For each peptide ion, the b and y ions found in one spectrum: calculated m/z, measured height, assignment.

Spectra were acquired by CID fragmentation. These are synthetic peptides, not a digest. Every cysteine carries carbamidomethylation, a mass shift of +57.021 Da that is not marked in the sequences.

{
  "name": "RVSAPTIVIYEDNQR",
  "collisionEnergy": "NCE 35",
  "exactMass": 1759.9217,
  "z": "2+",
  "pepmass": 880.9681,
  "mz": [256.177,303.178,343.209,363.219,414.246,417.220,469.222,469.295,511.299,518.757,532.247,575.299,612.346,615.348,661.290,674.349,709.867,725.430,729.883,753.383,793.912,824.353,824.499,937.437,937.583,1036.506,1100.646,1149.590,1229.689,1250.638,1344.716,1347.690,1418.727,1458.759,1505.759,1586.817,1604.828],
  "intensity": [1,3,2,1,3,65,1,1,1,1,20,1,4,1,4,1,1,9,1,1,2,33,33,33,33,7,12,4,28,2,100,19,4,4,10,7,11],
  "ion": ["b(2)","y(2)","b(3)","b(7)^2","b(4)","y(3)","y(7)^2","b(9)^2","b(5)","y(8)^2","y(4)","y(9)^2","b(6)","b(11)^2","y(5)","y(11)^2","y(12)^2","b(7)","b(13)^2","y(13)^2","b(14)^2","y(6)","b(8)","y(7)","b(9)","y(8)","b(10)","y(9)","b(11)","y(10)","b(12)","y(11)","y(12)","b(13)","y(13)","b(14)","y(14)"]
}

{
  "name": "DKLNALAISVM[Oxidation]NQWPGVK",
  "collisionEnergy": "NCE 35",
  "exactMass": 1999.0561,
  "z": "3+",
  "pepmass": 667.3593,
  "mz": [244.129,246.181,303.203,328.192,357.213,363.711,400.255,414.722,420.253,463.769,471.256,488.239,513.303,537.774,542.293,581.290,586.335,637.832,655.377,673.350,707.872,714.393,726.414,729.892,765.411,800.911,822.432,828.436,839.499,849.438,878.974,926.531,927.483,943.022,975.472,1025.599,1074.540,1161.572,1172.634,1286.677,1414.736,1600.815],
  "intensity": [4,2,4,2,4,3,100,3,3,4,4,12,10,16,4,22,35,20,42,2,33,6,23,6,5,90,9,20,71,20,6,10,67,3,23,31,6,7,2,1,1,1],
  "ion": ["b(2)","y(2)","y(3)","b(6)^2","b(3)","b(7)^2","y(4)","y(7)^2","b(8)^2","b(9)^2","b(4)","y(8)^2","b(10)^2","y(9)^2","b(5)","y(10)^2","y(5)","y(11)^2","b(6)","y(12)^2","b(13)^2","y(6)","b(7)","y(13)^2","y(14)^2","b(14)^2","y(15)^2","y(7)","b(8)","b(15)^2","y(16)^2","b(9)","b(17)^2","y(17)^2","y(8)","b(10)","y(9)","y(10)","b(11)","b(12)","b(13)","b(14)"]
}

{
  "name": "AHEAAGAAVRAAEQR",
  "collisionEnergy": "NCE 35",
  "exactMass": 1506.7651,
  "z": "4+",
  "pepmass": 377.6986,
  "mz": [152.092,175.119,205.095,209.103,216.614,240.614,244.137,252.132,269.124,277.159,287.651,300.839,303.178,304.643,312.167,324.518,335.846,338.146,340.162,343.525,365.701,367.204,389.696,390.883,402.539,409.183,415.236,432.220,433.897,445.225,450.754,479.583,480.220,486.273,503.257,503.265,514.783,537.242,550.302,574.294,585.821,603.305,608.279,679.316,730.395],
  "intensity": [1,1,1,1,1,3,1,1,3,1,1,25,2,20,1,18,1,1,9,29,5,1,1,1,1,4,35,3,1,1,100,1,13,8,1,1,30,11,1,1,1,1,10,1,1],
  "ion": ["y(2)^2","y(1)","b(4)^2","b(2)","y(3)^2","b(5)^2","y(6)^3","y(4)^2","b(6)^2","y(7)^3","y(5)^2","y(8)^3","y(2)","b(7)^2","b(10)^3","y(9)^3","b(11)^3","b(3)","b(8)^2","y(10)^3","y(6)^2","y(11)^3","b(9)^2","y(12)^3","b(13)^3","b(4)","y(7)^2","y(3)","y(13)^3","b(14)^3","y(8)^2","y(14)^3","b(5)","y(9)^2","y(4)","b(11)^2","y(10)^2","b(6)","y(11)^2","y(5)","y(12)^2","b(13)^2","b(7)","b(8)","y(6)"]
}

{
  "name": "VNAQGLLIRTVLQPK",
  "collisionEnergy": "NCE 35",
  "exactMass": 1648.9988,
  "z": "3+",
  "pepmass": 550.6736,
  "mz": [214.119,243.158,244.166,285.156,343.216,372.224,413.214,421.266,470.236,477.808,483.298,485.308,533.822,534.350,583.320,583.356,584.377,590.892,619.403,639.898,683.432,685.424,696.404,703.928,718.951,752.454,775.972,809.488,841.525,954.609,965.589,1066.637,1180.778,1406.848],
  "intensity": [8,1,1,5,1,1,3,3,1,5,2,7,5,14,4,4,1,5,49,1,34,2,1,1,100,1,28,1,1,1,1,1,1,1],
  "ion": ["b(2)","y(4)^2","y(2)","b(3)","y(6)^2","y(3)","b(4)","y(7)^2","b(5)","y(8)^2","b(9)^2","y(4)","b(10)^2","y(9)^2","b(6)","b(11)^2","y(5)","y(10)^2","y(11)^2","b(12)^2","y(12)^2","y(6)","b(7)","b(13)^2","y(13)^2","b(14)^2","y(14)^2","b(8)","y(7)","y(8)","b(9)","b(10)","y(10)","b(13)"]
}

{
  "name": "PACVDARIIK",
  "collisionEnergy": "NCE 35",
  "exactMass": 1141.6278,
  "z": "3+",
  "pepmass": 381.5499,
  "mz": [147.113,169.097,187.144,260.197,265.195,300.713,329.128,358.227,373.281,385.684,407.761,428.196,442.226,487.776,498.768,523.295,529.382,543.223,600.419,614.260,715.446,770.361,814.515,883.445,974.545],
  "intensity": [2,1,1,1,1,100,2,1,1,1,1,2,4,9,4,14,1,32,1,1,1,1,1,1,1],
  "ion": ["y(1)","b(2)","y(3)^2","y(2)","y(4)^2","y(5)^2","b(3)","y(6)^2","y(3)","b(7)^2","y(7)^2","b(4)","b(8)^2","y(8)^2","b(9)^2","y(9)^2","y(4)","b(5)","y(5)","b(6)","y(6)","b(7)","y(7)","b(8)","y(8)"]
}

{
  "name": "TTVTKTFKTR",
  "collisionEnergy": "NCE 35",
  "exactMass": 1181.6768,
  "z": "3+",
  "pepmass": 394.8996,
  "mz": [175.119,202.634,203.103,266.160,276.167,276.169,302.171,316.684,326.692,390.219,403.219,404.262,441.264,454.266,490.798,504.790,531.314,541.322,551.330,632.361,652.378,779.430,780.473,881.520,907.525],
  "intensity": [7,1,8,1,2,2,1,1,1,1,1,1,18,1,100,1,1,12,1,1,2,1,1,1,1],
  "ion": ["y(1)","y(3)^2","b(2)","b(5)^2","y(2)","y(4)^2","b(3)","b(6)^2","y(5)^2","b(7)^2","b(4)","y(3)","y(7)^2","b(8)^2","y(8)^2","b(9)^2","b(5)","y(9)^2","y(4)","b(6)","y(5)","b(7)","y(6)","y(7)","b(8)"]
}

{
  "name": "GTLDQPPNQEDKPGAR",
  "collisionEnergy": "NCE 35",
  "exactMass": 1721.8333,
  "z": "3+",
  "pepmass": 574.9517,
  "mz": [175.119,200.619,246.156,264.666,272.160,303.178,322.180,386.701,387.187,400.230,450.730,515.246,528.325,556.278,604.805,612.299,643.352,662.312,668.834,709.352,726.347,739.350,772.395,774.868,782.889,823.394,833.413,900.453,951.453,1014.496,1080.496,1111.549,1195.523,1208.602,1323.618],
  "intensity": [1,1,1,1,1,1,1,1,4,1,1,13,1,5,100,1,1,1,11,2,28,1,1,1,10,1,1,1,1,1,1,1,1,1,1],
  "ion": ["y(1)","y(4)^2","y(2)","y(5)^2","b(3)","y(3)","y(6)^2","y(7)^2","b(4)","y(4)","y(8)^2","b(5)","y(5)","y(10)^2","y(11)^2","b(6)","y(6)","b(12)^2","y(12)^2","b(7)","y(13)^2","b(14)^2","y(7)","b(15)^2","y(14)^2","b(8)","y(15)^2","y(8)","b(9)","y(9)","b(10)","y(10)","b(11)","y(11)","b(12)"]
}

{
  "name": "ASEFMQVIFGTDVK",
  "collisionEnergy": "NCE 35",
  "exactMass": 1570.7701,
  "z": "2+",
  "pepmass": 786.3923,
  "mz": [246.181,288.119,361.208,390.219,435.187,462.256,519.277,566.228,569.302,642.836,666.346,694.286,707.358,750.874,779.430,793.355,878.498,906.439,1006.557,1053.507,1110.529,1137.597,1211.577,1284.666,1326.604,1413.708,1425.672],
  "intensity": [5,2,12,3,6,19,65,13,1,3,100,17,7,2,62,8,44,47,45,37,15,28,15,14,7,1,13],
  "ion": ["y(2)","b(3)","y(3)","y(7)^2","b(4)","y(4)","y(5)","b(5)","y(10)^2","y(11)^2","y(6)","b(6)","y(12)^2","y(13)^2","y(7)","b(7)","y(8)","b(8)","y(9)","b(9)","b(10)","y(10)","b(11)","y(11)","b(12)","y(12)","b(13)"]
}

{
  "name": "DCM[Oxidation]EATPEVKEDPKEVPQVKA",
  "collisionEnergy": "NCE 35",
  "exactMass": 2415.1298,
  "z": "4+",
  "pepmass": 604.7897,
  "mz": [218.150,223.142,271.668,276.065,300.183,317.218,321.203,423.100,445.277,449.771,456.589,489.612,498.298,532.626,542.330,549.573,552.143,555.811,564.977,589.247,598.660,620.333,622.339,623.180,625.610,641.398,653.768,657.961,665.353,684.380,700.647,711.282,714.365,724.228,733.670,733.914,759.808,770.441,776.368,798.436,821.280,823.855,846.962,897.486,898.536,933.004,950.323,986.437,995.588,997.526,1049.391,1050.467,1100.001,1151.059,1177.486,1239.658,1306.529,1367.753,1421.556],
  "intensity": [1,1,1,3,1,1,1,1,1,1,1,3,100,1,5,1,4,3,5,4,1,1,3,5,1,2,4,1,9,2,4,62,22,13,4,4,1,7,1,1,1,1,4,1,1,1,1,1,1,1,6,4,1,1,1,1,1,1,1],
  "ion": ["y(2)","y(4)^2","y(5)^2","b(2)","y(8)^3","y(3)","y(6)^2","b(3)","y(4)","y(8)^2","y(12)^3","y(13)^3","y(9)^2","y(14)^3","y(5)","b(14)^3","b(4)","y(10)^2","y(15)^3","b(10)^2","y(16)^3","y(11)^2","y(17)^3","b(5)","b(16)^3","y(6)","b(11)^2","b(17)^3","y(18)^3","y(12)^2","b(18)^3","b(12)^2","y(19)^3","b(6)","b(19)^3","y(13)^2","b(13)^2","y(7)","b(20)^3","y(14)^2","b(7)","b(14)^2","y(15)^2","y(16)^2","y(8)","y(17)^2","b(8)","b(17)^2","y(9)","y(18)^2","b(9)","b(18)^2","b(19)^2","y(20)^2","b(10)","y(11)","b(11)","y(12)","b(12)"]
}